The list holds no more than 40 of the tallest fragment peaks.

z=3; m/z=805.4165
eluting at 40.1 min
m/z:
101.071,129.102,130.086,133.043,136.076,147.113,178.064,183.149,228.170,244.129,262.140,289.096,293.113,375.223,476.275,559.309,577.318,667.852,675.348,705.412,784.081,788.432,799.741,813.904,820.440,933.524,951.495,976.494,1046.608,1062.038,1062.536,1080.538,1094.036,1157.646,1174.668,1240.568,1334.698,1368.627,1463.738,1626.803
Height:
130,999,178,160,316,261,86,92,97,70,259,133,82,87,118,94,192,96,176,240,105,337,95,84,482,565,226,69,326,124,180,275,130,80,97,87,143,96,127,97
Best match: KVTAM[Oxidation]QLYEC[Carbamidomethyl]QLIDKTTLDK, 0.99
Molecular formula: C104H176N26O35S2
Theoretical neutral mass: 2413.2233 Da
Error: +1.8 ppm
Intensity explained: 97%
Species: Homo sapiens
Measured neutral mass: 2413.228 Da
Peak identities: imm(Q) = 101.07 | y1-H2O = 129.10 | y1-NH3 = 130.09 | imm(C(cam)) = 133.04 | imm(Y) = 136.08 | y1 = 147.11 | b2 = 228.17 | y2-H2O = 244.13 | y2 = 262.14 | internal C[Carbamidomethyl]Q = 289.10 | internal YE = 293.11 | y3 = 375.22 | y4 = 476.28 | y5-H2O = 559.31 | y5 = 577.32 | y11 2+ = 667.85 | b6 = 675.35 | y6 = 705.41 | prec-CH4SO 3+ = 784.08 | b7 = 788.43 | prec-NH3 3+ = 799.74 | y13 2+ = 813.90 | y7 = 820.44 | y8 = 933.52 | b8 = 951.50 | y9 = 1046.61 | y18-CH4SO 2+ = 1062.04 | b9-H2O = 1062.54 | b9 = 1080.54 | y18 2+ = 1094.04 | y10-NH3 = 1157.65 | y10 = 1174.67 | b10 = 1240.57 | y11 = 1334.70 | b11 = 1368.63 | y12 = 1463.74 | y13 = 1626.80

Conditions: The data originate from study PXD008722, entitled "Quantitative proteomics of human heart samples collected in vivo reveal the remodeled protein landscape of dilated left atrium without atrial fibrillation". This one is from Homo sapiens. Conditions of this sample: material: right atrium biopsy; clinical group: mitral valve regurgitation; fraction: 11. Digested with trypsin. Mass spectrometer Q Exactive, fragmentation HCD.